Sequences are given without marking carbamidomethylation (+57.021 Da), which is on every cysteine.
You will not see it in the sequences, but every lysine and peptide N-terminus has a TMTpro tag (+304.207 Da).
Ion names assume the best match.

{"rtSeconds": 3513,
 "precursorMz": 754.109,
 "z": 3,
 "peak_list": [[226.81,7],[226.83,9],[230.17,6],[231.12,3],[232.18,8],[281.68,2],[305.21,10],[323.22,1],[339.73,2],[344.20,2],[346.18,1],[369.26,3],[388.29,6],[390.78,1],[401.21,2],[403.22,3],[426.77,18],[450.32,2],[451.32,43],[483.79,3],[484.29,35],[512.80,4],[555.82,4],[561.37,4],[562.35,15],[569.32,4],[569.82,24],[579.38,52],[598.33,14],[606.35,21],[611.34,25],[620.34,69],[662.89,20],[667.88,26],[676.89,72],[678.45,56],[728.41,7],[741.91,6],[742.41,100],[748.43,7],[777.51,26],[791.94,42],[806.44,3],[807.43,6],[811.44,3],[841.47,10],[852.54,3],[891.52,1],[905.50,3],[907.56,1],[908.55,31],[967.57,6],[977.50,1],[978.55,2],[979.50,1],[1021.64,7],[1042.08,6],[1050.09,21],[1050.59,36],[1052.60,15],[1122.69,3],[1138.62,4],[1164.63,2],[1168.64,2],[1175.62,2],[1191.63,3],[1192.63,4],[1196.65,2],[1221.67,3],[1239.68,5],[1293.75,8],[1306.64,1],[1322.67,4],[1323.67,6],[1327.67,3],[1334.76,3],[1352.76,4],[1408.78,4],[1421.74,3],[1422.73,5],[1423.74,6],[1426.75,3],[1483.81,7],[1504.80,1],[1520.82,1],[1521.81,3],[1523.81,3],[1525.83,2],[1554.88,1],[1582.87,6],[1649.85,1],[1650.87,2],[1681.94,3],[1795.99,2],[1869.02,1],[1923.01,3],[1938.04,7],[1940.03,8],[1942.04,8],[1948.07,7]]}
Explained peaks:
  742.41 b8^2
  676.89 b7^2
  620.34 b6^2
  678.45 y3
  579.38 y2
  451.32 y1
  791.94 b9^2
  484.29 b3^2
  908.55 y5
  777.51 y4
  667.88 b7-H2O^2
  611.34 b6-H2O^2
  569.82 b5^2
  426.77 b2^2
  562.35 y2-NH3
  841.47 b10^2
  305.21 cleaved tag
  1293.75 y9
  748.43 precursor-NH3^3
  1021.64 y6
  1483.81 b8
  967.57 b3
  1582.87 b9
  1239.68 b6
  1138.62 b5
  561.37 y2-H2O
  512.80 b4^2
  1352.76 b7
  1408.78 y10
  905.50 b11^2
  1681.94 b10
  1122.69 y7
  1523.81 y11
  231.12 MV internal
  852.54 b2
  1221.67 b6-H2O
  369.26 b1^2
  1334.76 b7-H2O
  281.68 y2-NH3^2
  339.73 y3^2
  344.20 IMV internal
  891.52 y5-NH3
  1554.88 a9
  346.18 TIM internal
Proposed peptide: KDDGNTIMVVQK 0.99
Mods: only the fixed ones; Backbone bonds with an ion: 11 of 11; Neutral mass: 2259.305 Da; Stretches of unproven order: none

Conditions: Peptides were produced with trypsin as the protease. Instrument: Orbitrap Fusion Lumos.